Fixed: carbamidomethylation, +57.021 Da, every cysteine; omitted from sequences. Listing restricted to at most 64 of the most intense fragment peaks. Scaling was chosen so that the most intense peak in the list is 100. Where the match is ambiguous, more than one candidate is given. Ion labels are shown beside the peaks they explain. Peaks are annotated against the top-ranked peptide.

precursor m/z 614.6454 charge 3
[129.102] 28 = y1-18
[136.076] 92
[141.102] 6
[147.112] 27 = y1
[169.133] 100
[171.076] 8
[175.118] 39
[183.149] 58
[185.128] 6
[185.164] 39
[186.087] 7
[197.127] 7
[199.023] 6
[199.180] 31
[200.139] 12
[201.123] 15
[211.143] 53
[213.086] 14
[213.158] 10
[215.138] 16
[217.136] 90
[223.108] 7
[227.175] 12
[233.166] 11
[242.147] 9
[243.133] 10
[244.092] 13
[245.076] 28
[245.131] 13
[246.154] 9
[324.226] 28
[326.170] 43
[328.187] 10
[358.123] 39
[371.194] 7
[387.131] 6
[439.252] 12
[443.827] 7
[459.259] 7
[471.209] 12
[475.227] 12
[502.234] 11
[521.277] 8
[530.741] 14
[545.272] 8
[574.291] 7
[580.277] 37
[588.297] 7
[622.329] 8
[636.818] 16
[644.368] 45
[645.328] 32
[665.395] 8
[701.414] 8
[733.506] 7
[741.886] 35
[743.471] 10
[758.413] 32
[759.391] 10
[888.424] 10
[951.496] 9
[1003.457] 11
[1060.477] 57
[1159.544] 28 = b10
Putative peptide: QQIIEEALSM[+15.9949]RNEHK
Conf.: 50%

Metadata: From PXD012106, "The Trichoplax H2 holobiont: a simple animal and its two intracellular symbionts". Material from Trichoplax sp. H2 was analysed. Conditions of this sample: material: whole animals. Peptides were produced with trypsin as the protease. Fragment spectra were generated by HCD and measured on Q Exactive.